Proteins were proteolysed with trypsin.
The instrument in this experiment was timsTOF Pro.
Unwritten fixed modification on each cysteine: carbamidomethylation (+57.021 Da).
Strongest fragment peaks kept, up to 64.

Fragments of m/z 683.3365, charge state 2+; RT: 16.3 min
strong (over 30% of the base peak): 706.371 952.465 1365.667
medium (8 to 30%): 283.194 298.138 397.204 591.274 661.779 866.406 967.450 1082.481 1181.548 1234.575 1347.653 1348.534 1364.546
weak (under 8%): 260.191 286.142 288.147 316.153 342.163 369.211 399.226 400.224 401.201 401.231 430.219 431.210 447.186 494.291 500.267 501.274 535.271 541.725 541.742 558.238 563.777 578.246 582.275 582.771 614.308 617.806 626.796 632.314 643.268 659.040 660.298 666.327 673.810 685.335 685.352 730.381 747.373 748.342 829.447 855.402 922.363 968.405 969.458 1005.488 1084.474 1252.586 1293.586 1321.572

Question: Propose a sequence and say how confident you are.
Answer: {"IAVDTCPDAYLK": 0.99}

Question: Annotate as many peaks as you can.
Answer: 399.226 [b4+]; 447.186 [PDAY internal]; 494.291 [y4+]; 500.267 [b5+]; 541.742 [y9++]; 582.275 [y10-H2O++]; 582.771 [y10-NH3++]; 591.274 [y10++]; 626.796 [y11++]; 660.298 [b6+]; 706.371 [y6+]; 866.406 [y7+]; 967.450 [y8+]; 1082.481 [y9+]; 1181.548 [y10+]; 1234.575 [y11-H2O+]; 1252.586 [y11+]; 1365.667 [p+]